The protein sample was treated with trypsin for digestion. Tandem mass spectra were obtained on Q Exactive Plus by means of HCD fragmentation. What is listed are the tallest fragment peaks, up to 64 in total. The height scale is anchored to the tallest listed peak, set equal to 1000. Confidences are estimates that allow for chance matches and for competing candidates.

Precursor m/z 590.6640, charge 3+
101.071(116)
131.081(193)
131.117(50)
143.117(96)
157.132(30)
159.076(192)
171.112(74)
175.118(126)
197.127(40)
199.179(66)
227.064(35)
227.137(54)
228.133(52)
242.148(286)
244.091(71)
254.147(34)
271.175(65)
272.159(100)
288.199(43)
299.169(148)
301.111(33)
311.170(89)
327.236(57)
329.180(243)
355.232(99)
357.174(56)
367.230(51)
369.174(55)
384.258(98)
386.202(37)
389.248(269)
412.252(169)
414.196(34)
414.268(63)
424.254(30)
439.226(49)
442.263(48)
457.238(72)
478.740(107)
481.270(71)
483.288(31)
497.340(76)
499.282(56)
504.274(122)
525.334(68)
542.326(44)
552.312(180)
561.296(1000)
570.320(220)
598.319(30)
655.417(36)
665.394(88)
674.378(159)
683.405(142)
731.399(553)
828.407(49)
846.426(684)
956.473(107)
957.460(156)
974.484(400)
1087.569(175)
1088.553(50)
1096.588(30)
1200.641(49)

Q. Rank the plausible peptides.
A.
1. SAIGIGALLQDGLGDTIR (confidence 99%)

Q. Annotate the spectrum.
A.
101.071  imm. Q
131.081  a2+
143.117  int(IG-CO)
159.076  b2+
171.112  int(IG)
175.118  y1+
228.133  int(GIG)
242.148  int(LQ)
244.091  int(QD)
254.147  b3-H2O+
271.175  y2-NH3+
272.159  b3+
288.199  y2+
299.169  int(GIGA)
301.111  int(QDG)
311.170  b4-H2O+
329.180  b4+
355.232  int(LLQ)
357.174  int(LQD)
389.248  y3+
414.196  int(LQDG)
414.268  a5+
424.254  b5-H2O+
442.263  b5+
478.740  y9-H2O++
481.270  b6-H2O+
499.282  b6+
504.274  y4+
542.326  a7+
552.312  b7-H2O+
561.296  y5+
570.320  b7+
665.394  b8-H2O+
674.378  y6+
683.405  b8+
731.399  y7+
846.426  y8+
956.473  y9-H2O+
957.460  y9-NH3+
974.484  y9+
1087.569  y10+
1096.588  b12+
1200.641  y11+